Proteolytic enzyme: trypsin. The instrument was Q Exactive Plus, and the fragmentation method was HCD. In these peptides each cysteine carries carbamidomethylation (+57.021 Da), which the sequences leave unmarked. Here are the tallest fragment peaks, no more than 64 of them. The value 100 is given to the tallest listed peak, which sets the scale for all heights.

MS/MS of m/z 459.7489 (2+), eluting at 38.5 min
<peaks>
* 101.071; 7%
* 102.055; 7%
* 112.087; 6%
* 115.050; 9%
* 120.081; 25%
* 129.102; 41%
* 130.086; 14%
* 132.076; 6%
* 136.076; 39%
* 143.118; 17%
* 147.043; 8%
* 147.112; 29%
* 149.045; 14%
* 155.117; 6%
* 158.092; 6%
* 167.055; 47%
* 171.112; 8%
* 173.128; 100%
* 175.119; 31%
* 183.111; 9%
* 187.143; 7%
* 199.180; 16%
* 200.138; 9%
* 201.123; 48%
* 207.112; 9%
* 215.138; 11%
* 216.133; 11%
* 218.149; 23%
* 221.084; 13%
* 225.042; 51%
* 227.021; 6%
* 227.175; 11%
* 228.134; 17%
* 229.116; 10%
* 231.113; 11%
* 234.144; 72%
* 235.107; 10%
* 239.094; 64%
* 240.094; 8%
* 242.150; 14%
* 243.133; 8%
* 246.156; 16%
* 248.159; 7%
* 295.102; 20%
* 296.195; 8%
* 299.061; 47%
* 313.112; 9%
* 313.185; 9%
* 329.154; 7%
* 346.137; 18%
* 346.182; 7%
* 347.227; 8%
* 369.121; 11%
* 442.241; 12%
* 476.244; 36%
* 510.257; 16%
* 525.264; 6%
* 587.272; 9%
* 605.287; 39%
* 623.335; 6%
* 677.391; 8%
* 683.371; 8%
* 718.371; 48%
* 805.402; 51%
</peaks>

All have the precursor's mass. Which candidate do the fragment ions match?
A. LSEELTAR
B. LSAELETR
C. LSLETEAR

C.

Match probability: 99%
Assignments:
  175.119 y1 +R
  246.156 y2 +A
  476.244 y4 +TE
  605.287 y5 +E
  718.371 y6 +L
  805.402 y7 +S
  201.123 b2 +LS
  158.092 y1-NH3
  587.272 y5-H2O
  183.111 b2-H2O
  296.195 b3-H2O
  173.128 a2
  102.055 E immonium
  112.087 R-NH3 immonium